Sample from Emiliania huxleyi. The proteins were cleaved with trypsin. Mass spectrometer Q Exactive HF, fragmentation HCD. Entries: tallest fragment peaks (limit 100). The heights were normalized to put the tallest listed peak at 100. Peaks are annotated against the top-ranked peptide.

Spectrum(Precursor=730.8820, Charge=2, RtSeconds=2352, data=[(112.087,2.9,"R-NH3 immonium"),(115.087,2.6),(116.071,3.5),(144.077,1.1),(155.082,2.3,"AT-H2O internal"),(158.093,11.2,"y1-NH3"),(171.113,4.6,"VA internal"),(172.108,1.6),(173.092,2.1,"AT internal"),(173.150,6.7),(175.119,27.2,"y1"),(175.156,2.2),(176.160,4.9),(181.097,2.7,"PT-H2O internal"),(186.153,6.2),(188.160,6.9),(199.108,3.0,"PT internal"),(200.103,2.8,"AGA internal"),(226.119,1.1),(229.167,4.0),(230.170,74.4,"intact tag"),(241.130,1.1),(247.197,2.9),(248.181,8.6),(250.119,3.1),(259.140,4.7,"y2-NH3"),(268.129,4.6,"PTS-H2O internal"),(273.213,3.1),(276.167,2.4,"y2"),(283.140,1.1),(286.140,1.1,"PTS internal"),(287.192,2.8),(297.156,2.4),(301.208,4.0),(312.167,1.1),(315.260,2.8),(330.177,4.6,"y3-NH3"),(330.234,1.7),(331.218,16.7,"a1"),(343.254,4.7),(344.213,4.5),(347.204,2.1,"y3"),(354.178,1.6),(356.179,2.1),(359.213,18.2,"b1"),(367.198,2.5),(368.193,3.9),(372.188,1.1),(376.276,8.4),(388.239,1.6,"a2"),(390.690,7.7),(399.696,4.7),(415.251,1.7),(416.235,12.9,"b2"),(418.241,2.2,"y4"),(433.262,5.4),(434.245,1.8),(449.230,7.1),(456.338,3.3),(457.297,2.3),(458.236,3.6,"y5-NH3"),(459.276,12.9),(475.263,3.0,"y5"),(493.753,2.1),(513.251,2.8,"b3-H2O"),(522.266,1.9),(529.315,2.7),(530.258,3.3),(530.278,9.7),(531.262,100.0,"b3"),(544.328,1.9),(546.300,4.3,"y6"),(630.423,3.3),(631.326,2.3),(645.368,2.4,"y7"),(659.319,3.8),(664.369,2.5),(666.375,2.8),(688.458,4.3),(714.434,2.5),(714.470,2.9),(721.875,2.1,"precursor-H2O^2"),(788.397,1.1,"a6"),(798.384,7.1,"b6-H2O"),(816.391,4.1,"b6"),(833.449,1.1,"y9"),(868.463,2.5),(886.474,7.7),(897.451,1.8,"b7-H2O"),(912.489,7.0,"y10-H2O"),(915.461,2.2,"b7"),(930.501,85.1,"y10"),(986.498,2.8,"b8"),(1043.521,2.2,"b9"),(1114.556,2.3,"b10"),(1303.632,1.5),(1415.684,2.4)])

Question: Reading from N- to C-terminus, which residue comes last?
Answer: R, arginine.

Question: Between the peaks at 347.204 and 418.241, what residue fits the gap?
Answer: A residue mass of 71.037, that of alanine (A), matches the observed gap of 71.037.

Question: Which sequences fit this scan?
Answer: (tmt)-EGDPTSVAGAATR
Certainty: 99%
Alternatives: none

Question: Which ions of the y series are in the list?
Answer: y1, y2, y3, y4, y5, y6, y7, y9 and y10.

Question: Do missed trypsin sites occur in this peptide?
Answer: None present.